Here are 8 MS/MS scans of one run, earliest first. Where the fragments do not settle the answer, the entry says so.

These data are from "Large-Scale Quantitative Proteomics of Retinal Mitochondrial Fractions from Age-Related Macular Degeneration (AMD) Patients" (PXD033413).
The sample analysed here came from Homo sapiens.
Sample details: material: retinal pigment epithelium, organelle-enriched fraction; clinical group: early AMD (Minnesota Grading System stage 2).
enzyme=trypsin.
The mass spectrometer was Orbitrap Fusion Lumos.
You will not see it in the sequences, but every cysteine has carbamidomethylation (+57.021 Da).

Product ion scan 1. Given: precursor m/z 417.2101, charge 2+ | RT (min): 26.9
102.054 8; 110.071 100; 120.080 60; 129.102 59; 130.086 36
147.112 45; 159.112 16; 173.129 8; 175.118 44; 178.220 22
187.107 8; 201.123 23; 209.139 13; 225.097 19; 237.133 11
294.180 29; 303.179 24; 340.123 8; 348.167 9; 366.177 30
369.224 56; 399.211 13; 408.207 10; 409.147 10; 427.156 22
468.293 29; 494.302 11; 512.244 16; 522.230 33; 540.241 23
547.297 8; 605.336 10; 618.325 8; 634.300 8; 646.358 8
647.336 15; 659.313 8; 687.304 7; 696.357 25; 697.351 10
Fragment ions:
* 147.112 = y1 +K
* 294.180 = y2 +F
* 494.302 = y4 +SL
* 696.357 = y6 +SD
* 225.097 = b2 +HS
* 340.123 = b3 +D
* 427.156 = b4 +S
* 540.241 = b5 +L
* 687.304 = b6 +F
* 129.102 = y1-H2O
* 130.086 = y1-NH3
* 409.147 = b4-H2O
* 522.230 = b5-H2O
* 512.244 = a5
* 659.313 = a6
* 408.207 = precursor-H2O++
* 173.129 = internal SL-CO
* 201.123 = internal SL
* 110.071 = imm H
* 120.080 = imm F
Candidate peptides:
- HSDSLFK (confidence 99%)
Monoisotopic mass: 832.4079 Da | Intensity explained: 61% | Taxon: Homo sapiens | Stretches of unproven order: none

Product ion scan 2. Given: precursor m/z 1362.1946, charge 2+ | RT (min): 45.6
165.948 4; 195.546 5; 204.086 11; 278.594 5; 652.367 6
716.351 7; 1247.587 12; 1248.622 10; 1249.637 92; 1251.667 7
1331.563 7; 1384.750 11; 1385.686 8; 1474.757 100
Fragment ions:
* 1474.757 = y13
* 1249.637 = b12
Candidate peptides:
- VAVNSLSQLEAHNTGSKHKTM[Oxidation]VEAR (confidence 60%)

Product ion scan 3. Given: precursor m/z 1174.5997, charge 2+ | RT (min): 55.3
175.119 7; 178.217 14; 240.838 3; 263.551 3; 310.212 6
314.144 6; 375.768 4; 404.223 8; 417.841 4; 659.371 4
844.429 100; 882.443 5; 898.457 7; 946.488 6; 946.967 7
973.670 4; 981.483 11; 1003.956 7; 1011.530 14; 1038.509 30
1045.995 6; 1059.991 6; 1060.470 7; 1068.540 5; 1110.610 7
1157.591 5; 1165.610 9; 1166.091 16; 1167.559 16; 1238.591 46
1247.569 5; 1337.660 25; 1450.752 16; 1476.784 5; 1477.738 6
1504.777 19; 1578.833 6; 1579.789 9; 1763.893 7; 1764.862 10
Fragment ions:
* 175.119 = y1 +R
* 404.223 = y4 +ASA
* 844.429 = y9
* 981.483 = y10 +H
* 1038.509 = y11 +G
* 1167.559 = y12 +E
* 1238.591 = y13 +A
* 1337.660 = y14 +V
* 1450.752 = y15 +L
* 1763.893 = y18 +GQQ
* 882.443 = y18++
* 946.488 = y19++ +Q
* 898.457 = b8
* 1011.530 = b9 +L
* 1110.610 = b10 +V
* 1504.777 = b14
* 310.212 = b3-H2O
* 1476.784 = a14
* 1165.610 = precursor-H2O++
* 1166.091 = precursor-NH3++
* 314.144 = internal QGQ
Candidate peptides:
- LTLEQGQQLVAEGHPGASQASAR (confidence 99%)
Monoisotopic mass: 2347.1880 Da | Intensity explained: 76% | Taxon: Homo sapiens | Stretches of unproven order: L1-E4, G6-Q8, P15-Q19, A20-A22

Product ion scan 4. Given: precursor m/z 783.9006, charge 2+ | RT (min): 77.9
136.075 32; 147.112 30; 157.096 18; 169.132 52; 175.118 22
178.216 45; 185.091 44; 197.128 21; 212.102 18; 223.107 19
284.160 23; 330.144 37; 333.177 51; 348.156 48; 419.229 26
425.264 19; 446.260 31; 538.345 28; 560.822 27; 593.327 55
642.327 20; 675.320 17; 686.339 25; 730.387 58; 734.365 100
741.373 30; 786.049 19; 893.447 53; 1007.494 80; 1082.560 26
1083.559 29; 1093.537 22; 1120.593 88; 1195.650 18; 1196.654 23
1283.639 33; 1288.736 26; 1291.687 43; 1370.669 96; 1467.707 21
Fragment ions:
* 147.112 = y1 +K
* 333.177 = y3 +GE
* 446.260 = y4 +L
* 593.327 = y5 +F
* 730.387 = y6 +H
* 893.447 = y7 +Y
* 1007.494 = y8 +N
* 1283.639 = y10 +YL
* 642.327 = y10++
* 1370.669 = y11 +S
* 734.365 = y12++ +P
* 197.128 = b2 +VP
* 284.160 = b3 +S
* 169.132 = a2
* 157.096 = internal PS-CO
* 185.091 = internal PS
* 330.144 = internal PSY-H2O
* 348.156 = internal PSY
* 136.075 = imm Y
Candidate peptides:
- VPSYLNYHFLGEK (confidence 99%)
Monoisotopic mass: 1565.7878 Da | Intensity explained: 60% | Taxon: Homo sapiens | Stretches of unproven order: Y4-L5, G11-E12

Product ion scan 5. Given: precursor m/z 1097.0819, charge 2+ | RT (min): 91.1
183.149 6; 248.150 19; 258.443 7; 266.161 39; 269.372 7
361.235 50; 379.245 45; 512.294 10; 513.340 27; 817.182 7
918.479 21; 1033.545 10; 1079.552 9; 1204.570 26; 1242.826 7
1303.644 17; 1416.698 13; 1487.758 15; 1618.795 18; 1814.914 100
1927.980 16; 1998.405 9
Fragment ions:
* 918.479 = y8
* 1204.570 = y11 +GND
* 1303.644 = y12 +V
* 1487.758 = y14 +AL
* 1618.795 = y15 +M
* 1814.914 = y17 +PV
* 266.161 = b2 +HK
* 379.245 = b3 +I
* 248.150 = b2-H2O
* 361.235 = b3-H2O
Candidate peptides:
- HKIPVMALVGNDAGWTQISR (confidence 90%)
Monoisotopic mass: 2192.1524 Da | Intensity explained: 73% | Taxon: Homo sapiens | Stretches of unproven order: H1-K2, P4-V5, A7-L8, G10-D12, A13-R20

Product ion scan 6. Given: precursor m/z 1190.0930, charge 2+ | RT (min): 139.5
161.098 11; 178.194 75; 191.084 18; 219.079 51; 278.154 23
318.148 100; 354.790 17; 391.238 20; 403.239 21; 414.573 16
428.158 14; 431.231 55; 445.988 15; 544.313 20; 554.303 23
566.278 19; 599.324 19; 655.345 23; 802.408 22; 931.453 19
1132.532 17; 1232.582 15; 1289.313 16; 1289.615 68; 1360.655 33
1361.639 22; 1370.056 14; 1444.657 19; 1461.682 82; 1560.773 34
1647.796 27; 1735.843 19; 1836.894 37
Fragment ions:
* 278.154 = y2 +MK
* 391.238 = y3 +I
* 554.303 = y4 +Y
* 655.345 = y5 +T
* 802.408 = y6 +F
* 931.453 = y7 +E
* 1232.582 = y10 +TAE
* 1289.615 = y11 +G
* 1360.655 = y12 +A
* 1461.682 = y13 +T
* 1560.773 = y14 +V
* 1647.796 = y15 +S
* 219.079 = b2 +SM
* 318.148 = b3 +V
* 431.231 = b4 +I
* 544.313 = b5 +L
* 1444.657 = y13-NH3
* 191.084 = a2
* 403.239 = a4
Candidate peptides:
- SMVILTSSVTAGTAEEFTYIMK (confidence 99%)
Monoisotopic mass: 2378.1749 Da | Intensity explained: 68% | Taxon: Homo sapiens | Stretches of unproven order: S1-M2, T6-S7, T13-E15, M21-K22

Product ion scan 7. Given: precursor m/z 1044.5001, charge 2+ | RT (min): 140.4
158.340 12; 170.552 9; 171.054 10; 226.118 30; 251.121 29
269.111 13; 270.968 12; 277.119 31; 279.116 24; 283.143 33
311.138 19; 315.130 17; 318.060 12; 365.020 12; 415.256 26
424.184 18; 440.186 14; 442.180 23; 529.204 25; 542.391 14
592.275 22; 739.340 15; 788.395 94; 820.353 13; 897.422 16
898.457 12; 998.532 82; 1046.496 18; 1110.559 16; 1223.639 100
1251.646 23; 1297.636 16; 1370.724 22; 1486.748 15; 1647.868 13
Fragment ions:
* 592.275 = y5
* 788.395 = y7 +PV
* 998.532 = y9 +PL
* 1223.639 = y11 +PQ
* 279.116 = b2 +FM
* 442.180 = b3 +Y
* 251.121 = a2
* 226.118 = internal PQ
* 277.119 = internal FE
* 283.143 = internal YF-CO
* 311.138 = internal YF
* 424.184 = internal FEF
* 529.204 = internal PVCGD
Candidate peptides:
- FMYFEFPQPLPVCGDIK (confidence 90%)
Monoisotopic mass: 2086.9896 Da | Intensity explained: 62% | Taxon: Homo sapiens | Stretches of unproven order: F1-M2, F4-F6, P7-Q8, P9-L10, P11-V12, C13-K17

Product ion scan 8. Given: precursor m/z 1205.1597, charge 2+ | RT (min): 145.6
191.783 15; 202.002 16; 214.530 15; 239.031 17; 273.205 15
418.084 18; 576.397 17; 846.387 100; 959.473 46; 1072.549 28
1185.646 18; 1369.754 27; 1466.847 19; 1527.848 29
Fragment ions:
* 846.387 = y8
* 959.473 = y9 +L
* 1072.549 = y10 +L
* 1185.646 = y11 +L
* 1369.754 = y13 +LA
* 1527.848 = y15 +SA
Candidate peptides:
- VLQDVDVLSALALLLPQGACTGR (confidence 90%)
Monoisotopic mass: 2408.3097 Da | Intensity explained: 65% | Taxon: Homo sapiens | Stretches of unproven order: V1-L8, S9-A10, L11-A12, P16-R23